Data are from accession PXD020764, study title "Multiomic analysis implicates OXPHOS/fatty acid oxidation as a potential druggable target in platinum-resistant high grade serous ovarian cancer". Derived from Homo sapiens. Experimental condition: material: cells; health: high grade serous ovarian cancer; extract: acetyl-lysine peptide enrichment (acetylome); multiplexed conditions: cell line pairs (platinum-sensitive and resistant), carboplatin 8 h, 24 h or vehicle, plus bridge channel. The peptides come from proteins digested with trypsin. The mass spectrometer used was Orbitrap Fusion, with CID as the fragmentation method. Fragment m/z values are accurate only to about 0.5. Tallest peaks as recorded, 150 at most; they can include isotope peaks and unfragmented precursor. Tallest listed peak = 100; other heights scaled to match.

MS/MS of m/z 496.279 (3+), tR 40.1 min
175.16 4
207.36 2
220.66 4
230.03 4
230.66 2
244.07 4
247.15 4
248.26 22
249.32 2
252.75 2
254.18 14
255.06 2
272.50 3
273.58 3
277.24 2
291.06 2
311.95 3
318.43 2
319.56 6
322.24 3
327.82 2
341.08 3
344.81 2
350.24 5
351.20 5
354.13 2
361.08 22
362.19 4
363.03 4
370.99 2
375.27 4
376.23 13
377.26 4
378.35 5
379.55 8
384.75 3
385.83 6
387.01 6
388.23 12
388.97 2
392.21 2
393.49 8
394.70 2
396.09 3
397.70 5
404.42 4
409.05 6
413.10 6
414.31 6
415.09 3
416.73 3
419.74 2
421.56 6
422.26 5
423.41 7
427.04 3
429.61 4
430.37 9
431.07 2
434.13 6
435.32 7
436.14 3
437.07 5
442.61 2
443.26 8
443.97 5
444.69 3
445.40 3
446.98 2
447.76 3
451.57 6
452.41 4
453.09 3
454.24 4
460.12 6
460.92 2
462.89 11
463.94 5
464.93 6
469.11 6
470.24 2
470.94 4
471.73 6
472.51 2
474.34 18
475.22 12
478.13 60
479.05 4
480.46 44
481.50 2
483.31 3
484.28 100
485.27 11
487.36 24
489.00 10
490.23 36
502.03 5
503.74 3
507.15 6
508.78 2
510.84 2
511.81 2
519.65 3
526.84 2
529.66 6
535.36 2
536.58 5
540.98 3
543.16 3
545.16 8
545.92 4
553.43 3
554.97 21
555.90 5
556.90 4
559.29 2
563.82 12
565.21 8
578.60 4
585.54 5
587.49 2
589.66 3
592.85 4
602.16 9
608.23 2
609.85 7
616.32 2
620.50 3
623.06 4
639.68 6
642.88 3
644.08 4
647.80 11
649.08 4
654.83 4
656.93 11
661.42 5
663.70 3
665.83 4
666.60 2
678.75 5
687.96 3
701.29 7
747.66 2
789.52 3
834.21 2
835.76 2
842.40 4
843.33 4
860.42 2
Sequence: (tmt)-TVDGPSGK(ac)LWR
Estimated confidence: 99%
Modifications: a TMT 6/10/11-plex tag on the N-terminus and acetylation on K8; Molecular formula: C64[13C]4H108N17[15N]O19; Calculated monoisotopic mass: 1485.8143 Da; Explained intensity: 19%; Cleavages seen: 7 of 10; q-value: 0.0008; From protein: Glyceraldehyde-3-phosphate dehydrogenase (GAPDH, P04406); Location: 187-197; Protein's organism: Homo sapiens; Precursor neutral mass: 1485.815 Da; Residues the ladder does not order: T1-V2, P5-S6, G7-K8
Assigned peaks: y2 (361.08), y3 (474.34), y5 (701.29), y7^2+ (443.26), b2 (430.37), b3 (545.16), b4 (602.16), b9^2+ (563.82), b10^2+ (656.93), y8-H2O^2+ (462.89), b9-H2O^2+ (554.97), b10-H2O^2+ (647.80), prec-H2O^3+ (490.23), y2 13C (362.19)